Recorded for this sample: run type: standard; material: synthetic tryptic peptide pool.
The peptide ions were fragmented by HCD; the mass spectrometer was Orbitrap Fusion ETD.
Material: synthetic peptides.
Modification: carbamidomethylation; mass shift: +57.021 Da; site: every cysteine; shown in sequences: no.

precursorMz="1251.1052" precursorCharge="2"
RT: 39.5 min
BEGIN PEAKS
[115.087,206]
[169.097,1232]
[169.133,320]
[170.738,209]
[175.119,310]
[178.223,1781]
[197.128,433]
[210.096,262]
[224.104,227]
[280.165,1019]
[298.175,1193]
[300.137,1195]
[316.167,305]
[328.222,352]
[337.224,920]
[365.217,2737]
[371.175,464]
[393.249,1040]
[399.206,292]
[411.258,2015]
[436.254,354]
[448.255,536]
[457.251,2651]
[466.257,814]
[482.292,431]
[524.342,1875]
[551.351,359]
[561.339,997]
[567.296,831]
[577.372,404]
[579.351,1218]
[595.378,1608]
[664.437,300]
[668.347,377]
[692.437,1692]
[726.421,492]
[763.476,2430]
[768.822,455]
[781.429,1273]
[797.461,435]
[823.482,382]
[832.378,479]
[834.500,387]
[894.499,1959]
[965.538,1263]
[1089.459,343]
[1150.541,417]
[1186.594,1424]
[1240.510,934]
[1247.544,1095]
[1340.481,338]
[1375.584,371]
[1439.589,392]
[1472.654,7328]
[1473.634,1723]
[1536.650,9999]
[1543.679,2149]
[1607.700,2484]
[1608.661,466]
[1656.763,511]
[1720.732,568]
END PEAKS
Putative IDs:
1. MAPAPVTLLAPGAASSM[Oxidation]SCSQPGQR (prob. 99%)
PTMs: oxidation on M17; Calculated monoisotopic mass: 2500.1873 Da; Mass error: +3.4 ppm; Share of listed intensity explained: 72%; Backbone bonds with an ion: 12 of 24; Observed mass: 2500.196 Da; Stretches of unproven order: M1-P3, P5-V6, G12-A14, S15-S18, C19-Q21, P22-Q24
Identified fragments:
y1	175.119
y4	457.251
y7	832.378
y11	1240.510
y14	1439.589
y15	1536.650
y15^2	768.822
y16	1607.700
y17	1720.732
b3	300.137
b4	371.175
b6	567.296
b7	668.347
b8	781.429
b9	894.499
b10	965.538
y10-64	1089.459
y12-64	1247.544
y14-64	1375.584
y15-64	1472.654
y16-64	1543.679
y17-64	1656.763
int. PVT-18	280.165
int. PVT	298.175
int. TLL	328.222
int. PAPV	365.217
int. PVTL	411.258
int. PVTLL	524.342
int. PAPVTL	579.351
int. PVTLLA	595.378
y15-64+i	1473.634